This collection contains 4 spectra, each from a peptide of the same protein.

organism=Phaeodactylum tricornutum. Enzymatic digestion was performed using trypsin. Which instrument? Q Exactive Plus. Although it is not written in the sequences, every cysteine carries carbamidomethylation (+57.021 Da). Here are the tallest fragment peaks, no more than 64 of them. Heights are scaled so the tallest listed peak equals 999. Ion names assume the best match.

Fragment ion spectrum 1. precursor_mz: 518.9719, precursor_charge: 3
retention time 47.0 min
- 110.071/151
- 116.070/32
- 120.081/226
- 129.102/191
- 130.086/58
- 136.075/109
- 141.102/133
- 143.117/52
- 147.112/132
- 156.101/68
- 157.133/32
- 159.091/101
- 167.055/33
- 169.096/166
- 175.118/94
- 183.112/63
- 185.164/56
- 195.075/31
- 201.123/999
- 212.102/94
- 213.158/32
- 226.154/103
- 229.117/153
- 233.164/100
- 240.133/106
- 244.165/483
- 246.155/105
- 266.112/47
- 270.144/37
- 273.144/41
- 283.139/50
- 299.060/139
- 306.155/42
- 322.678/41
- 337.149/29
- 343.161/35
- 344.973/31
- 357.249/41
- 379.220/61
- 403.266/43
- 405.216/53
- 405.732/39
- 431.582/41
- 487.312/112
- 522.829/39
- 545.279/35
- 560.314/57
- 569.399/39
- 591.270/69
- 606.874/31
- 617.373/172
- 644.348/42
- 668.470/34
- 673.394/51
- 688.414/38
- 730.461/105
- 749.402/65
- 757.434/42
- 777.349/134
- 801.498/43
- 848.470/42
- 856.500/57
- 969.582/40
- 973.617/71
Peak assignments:
110.071 → H immonium
129.102 → y1-H2O
130.086 → y1-NH3
141.102 → PA-CO internal
147.112 → y1
169.096 → PA internal
185.164 → VL-CO internal
201.123 → a2
212.102 → NP internal
213.158 → VL internal
226.154 → y2-H2O
229.117 → b2
240.133 → PAA internal
244.165 → y2
283.139 → NPA internal
306.155 → PAH internal
343.161 → b3
357.249 → y3
403.266 → y7^2+
487.312 → y9^2+
522.829 → y10^2+
545.279 → PAAPAH internal
569.399 → y5
606.874 → y12^2+
617.373 → PAHVLV internal
668.470 → y6
973.617 → y9
Ranking:
* DINPAAPAHVLVIPK, 99%

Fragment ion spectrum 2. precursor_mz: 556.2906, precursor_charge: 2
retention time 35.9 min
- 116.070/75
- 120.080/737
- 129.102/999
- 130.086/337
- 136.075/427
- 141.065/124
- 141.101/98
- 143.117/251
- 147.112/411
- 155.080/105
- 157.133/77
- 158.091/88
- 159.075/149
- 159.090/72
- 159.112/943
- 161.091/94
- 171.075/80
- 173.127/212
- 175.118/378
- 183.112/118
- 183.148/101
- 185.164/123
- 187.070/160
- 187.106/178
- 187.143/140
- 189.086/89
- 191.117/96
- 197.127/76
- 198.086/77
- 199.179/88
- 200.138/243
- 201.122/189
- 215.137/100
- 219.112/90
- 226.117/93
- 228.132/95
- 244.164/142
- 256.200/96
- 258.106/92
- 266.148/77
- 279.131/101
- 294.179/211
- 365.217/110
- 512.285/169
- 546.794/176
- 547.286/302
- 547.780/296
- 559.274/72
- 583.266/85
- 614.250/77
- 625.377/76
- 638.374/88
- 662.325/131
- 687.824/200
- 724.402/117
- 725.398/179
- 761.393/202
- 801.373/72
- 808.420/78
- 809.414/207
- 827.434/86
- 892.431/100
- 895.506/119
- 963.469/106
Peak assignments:
120.080 → F immonium
129.102 → y1-H2O
130.086 → y1-NH3
147.112 → y1
294.179 → y2
365.217 → y3
512.285 → y4
547.286 → precursor-H2O^2+
547.780 → precursor-NH3^2+
583.266 → b5-NH3
801.373 → b7-NH3
Ranking:
* QDDKIFAFK, 99%

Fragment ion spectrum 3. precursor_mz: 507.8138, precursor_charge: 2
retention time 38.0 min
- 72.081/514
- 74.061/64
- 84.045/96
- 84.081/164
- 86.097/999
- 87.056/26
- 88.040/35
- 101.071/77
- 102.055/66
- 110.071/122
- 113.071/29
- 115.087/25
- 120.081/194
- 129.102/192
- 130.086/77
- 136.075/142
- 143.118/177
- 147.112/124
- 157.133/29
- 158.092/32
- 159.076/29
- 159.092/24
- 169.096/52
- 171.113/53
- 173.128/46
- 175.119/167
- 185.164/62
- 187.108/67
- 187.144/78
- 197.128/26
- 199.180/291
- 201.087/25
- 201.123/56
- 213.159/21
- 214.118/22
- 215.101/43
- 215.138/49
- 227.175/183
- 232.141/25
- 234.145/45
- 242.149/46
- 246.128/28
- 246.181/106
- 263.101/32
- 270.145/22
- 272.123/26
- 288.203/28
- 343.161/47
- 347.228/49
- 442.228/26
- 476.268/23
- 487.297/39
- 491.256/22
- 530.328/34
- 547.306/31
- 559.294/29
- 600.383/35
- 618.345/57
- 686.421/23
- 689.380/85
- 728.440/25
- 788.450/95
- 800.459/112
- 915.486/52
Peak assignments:
72.081 → V immonium
84.045 → E-H2O immonium
84.081 → K-NH3 immonium
86.097 → L/I immonium
102.055 → E immonium
129.102 → y1-H2O
130.086 → y1-NH3
143.118 → VA-CO internal
147.112 → y1
171.113 → VA internal
173.128 → IS-CO internal
185.164 → LV-CO internal
199.180 → a2
201.087 → AE internal
201.123 → IS internal
213.159 → LV internal
214.118 → AAA internal
227.175 → b2
234.145 → y2
242.149 → VAA internal
272.123 → AAE internal
343.161 → AAAE internal
347.228 → y3
476.268 → y4
547.306 → y5
618.345 → y6
689.380 → y7
788.450 → y8
Ranking:
* LLVAAAEISK, 99%

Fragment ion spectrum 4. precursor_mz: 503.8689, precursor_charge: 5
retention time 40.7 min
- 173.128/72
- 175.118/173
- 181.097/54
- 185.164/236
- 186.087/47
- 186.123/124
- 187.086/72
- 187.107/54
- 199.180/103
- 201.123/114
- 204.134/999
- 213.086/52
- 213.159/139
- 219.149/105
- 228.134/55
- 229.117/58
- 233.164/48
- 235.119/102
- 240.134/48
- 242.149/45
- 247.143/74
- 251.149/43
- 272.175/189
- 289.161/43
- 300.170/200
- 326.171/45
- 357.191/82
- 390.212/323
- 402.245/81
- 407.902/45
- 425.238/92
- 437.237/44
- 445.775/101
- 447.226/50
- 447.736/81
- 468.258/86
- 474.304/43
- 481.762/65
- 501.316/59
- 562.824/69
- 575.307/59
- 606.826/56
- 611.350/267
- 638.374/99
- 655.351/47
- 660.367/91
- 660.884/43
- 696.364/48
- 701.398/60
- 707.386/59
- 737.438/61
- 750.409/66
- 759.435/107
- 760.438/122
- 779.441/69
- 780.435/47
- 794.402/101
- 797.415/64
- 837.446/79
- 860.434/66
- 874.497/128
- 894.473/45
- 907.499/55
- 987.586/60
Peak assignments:
175.118 → y1
185.164 → a2
213.159 → b2
228.134 → LGG internal
289.161 → y3
326.171 → EVP internal
402.245 → y4
407.902 → y11^3+
501.316 → y5
562.824 → y10^2+
611.350 → y11^2+
638.374 → y6
660.884 → y12^2+
737.438 → y7
780.435 → y14-H2O^2+
837.446 → y16-H2O^2+
874.497 → y8
987.586 → y9
Ranking:
* IVINDGPDGGQEVPHLHVHVLGGR, 99%

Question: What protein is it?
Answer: HIT domain-containing protein (PTTT1_LOCUS40419, A0A8J9SCT8).

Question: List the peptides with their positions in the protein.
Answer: QDDKIFAFK (81-89), DINPAAPAHVLVIPK (90-104), LLVAAAEISK (126-135), IVINDGPDGGQEVPHLHVHVLGGR (147-170).

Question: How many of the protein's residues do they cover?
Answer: The covered part amounts to 58 of 177 residues (33%).